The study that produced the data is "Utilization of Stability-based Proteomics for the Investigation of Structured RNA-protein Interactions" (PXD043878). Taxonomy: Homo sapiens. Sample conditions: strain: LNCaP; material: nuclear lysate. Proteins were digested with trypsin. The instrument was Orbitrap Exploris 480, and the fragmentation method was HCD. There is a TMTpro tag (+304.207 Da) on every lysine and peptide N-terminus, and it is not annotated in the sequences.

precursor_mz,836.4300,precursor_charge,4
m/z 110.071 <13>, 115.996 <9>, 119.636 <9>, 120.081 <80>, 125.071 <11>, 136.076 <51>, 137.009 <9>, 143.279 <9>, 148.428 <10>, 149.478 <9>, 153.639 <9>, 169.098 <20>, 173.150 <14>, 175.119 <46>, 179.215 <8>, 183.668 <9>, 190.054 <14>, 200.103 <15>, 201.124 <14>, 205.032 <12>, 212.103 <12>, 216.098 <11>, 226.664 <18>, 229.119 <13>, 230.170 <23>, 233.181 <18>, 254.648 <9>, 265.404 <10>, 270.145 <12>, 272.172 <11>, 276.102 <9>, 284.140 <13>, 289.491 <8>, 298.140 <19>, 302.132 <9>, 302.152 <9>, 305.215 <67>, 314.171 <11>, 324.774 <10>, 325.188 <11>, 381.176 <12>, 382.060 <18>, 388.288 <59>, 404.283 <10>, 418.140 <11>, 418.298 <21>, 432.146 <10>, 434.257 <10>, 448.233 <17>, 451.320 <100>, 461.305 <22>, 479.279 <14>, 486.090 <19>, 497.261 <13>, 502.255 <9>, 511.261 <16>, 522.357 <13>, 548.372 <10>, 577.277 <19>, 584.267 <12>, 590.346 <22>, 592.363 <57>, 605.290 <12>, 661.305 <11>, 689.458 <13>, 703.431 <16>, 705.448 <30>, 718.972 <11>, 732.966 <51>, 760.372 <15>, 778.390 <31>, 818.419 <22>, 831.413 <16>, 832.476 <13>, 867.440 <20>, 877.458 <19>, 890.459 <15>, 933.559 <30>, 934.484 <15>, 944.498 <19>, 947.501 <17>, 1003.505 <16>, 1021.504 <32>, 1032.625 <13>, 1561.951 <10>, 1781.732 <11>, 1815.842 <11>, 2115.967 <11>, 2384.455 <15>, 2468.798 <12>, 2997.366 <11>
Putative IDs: {"SSILLDVKPWDDETDMAQLEACVR": "90%"}
Precursor error: -6.7 ppm
Protein match: Elongation factor 1-delta (EEF1D, P29692)
Protein's organism: Homo sapiens
Order not fixed by the main ion series: S1-S2, L5-D6, W10-A17, Q18-L19, A21-V23
Matched peaks: 305.215 intact tag, 592.363 b3, 732.966 b8^2+, 175.119 y1, 705.448 b4, 933.559 b6, 818.419 y7, 577.277 y5, 448.233 y4, 479.279 b2, 1032.625 b7, 1781.732 y15